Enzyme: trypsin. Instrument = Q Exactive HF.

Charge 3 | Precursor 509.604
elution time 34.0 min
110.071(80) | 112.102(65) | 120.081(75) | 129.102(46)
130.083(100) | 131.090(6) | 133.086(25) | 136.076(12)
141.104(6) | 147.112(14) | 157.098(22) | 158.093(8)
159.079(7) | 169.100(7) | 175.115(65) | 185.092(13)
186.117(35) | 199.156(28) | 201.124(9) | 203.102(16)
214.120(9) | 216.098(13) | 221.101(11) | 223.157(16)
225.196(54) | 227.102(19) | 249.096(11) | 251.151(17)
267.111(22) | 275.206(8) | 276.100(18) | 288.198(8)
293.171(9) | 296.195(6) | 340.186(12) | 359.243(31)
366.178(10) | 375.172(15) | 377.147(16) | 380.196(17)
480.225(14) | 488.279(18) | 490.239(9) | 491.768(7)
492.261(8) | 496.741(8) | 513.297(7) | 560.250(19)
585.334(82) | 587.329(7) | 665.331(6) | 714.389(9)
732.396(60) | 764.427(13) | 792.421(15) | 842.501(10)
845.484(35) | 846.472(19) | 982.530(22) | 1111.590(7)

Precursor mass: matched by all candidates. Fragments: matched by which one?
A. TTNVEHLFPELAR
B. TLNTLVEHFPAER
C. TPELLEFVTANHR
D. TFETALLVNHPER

Choice A (TTNVEHLFPELAR).

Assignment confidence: 0.99
Fragment matches:
immonium H 110.071
immonium F 120.081
y(1)-NH3 158.093
b(2)-H2O 185.092
b(2) 203.102
y(5)²⁺ 293.171
int PEL 340.186
y(3) 359.243
int VEH 366.178
y(4) 488.279
y(8)²⁺ 491.768
y(5) 585.334
y(6)-H2O 714.389
y(6) 732.396
y(7) 845.484
y(8) 982.530
y(9) 1111.590